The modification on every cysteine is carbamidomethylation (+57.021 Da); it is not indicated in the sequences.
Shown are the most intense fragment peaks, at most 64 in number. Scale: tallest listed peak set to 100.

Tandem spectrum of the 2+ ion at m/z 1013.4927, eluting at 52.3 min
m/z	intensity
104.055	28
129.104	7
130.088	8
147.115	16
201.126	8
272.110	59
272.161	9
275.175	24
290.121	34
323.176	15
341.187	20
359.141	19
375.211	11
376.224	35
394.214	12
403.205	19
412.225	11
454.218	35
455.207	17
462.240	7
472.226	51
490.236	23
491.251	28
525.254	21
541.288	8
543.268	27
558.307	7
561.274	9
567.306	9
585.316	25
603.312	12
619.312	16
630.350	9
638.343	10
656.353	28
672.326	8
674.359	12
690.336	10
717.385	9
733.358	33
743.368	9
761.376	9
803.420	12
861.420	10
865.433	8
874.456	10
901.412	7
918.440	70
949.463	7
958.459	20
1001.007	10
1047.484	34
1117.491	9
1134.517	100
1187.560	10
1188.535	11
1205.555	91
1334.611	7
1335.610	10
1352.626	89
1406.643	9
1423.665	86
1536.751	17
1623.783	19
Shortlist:
1. GTMLSIAFASEGQNQDTGAK: confident, 99%
Formula: C84H136N24O32S
Calculated monoisotopic mass: 2024.9473 Da
Matched intensity: 75%
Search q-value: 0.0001
Protein match: Fe-S cluster assembly protein SufB (sufB, A0AAW9K441)
Protein positions: 316-335
Protein's organism: Carnobacterium maltaromaticum
Ions assigned: [(147.115, "y1"), (275.175, "y3"), (376.224, "y4"), (491.251, "y5"), (619.312, "y6"), (733.358, "y7"), (861.420, "y8"), (918.440, "y9"), (1047.484, "y10"), (1134.517, "y11"), (1205.555, "y12"), (1352.626, "y13"), (1423.665, "y14"), (1536.751, "y15"), (1623.783, "y16"), (290.121, "b3"), (403.205, "b4"), (490.236, "b5"), (674.359, "b7"), (129.104, "y1-H2O"), (130.088, "y1-NH3"), (201.126, "y2-NH3"), (901.412, "y9-NH3"), (1117.491, "y11-NH3"), (1188.535, "y12-NH3"), (1334.611, "y13-H2O"), (1335.610, "y13-NH3"), (1406.643, "y14-NH3"), (272.110, "b3-H2O"), (472.226, "b5-H2O"), (585.316, "b6-H2O"), (656.353, "b7-H2O"), (803.420, "b8-H2O"), (874.456, "b9-H2O"), (375.211, "a4"), (104.055, "imm. M")]

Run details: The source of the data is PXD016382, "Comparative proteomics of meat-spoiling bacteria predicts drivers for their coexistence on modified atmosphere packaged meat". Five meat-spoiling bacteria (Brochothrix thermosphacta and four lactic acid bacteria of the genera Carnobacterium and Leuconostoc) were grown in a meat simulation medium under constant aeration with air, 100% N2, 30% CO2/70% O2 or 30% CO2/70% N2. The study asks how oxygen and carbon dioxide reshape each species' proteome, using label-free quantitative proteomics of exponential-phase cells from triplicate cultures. Digestion protease: trypsin. Acquired on Q Exactive HF-X with HCD.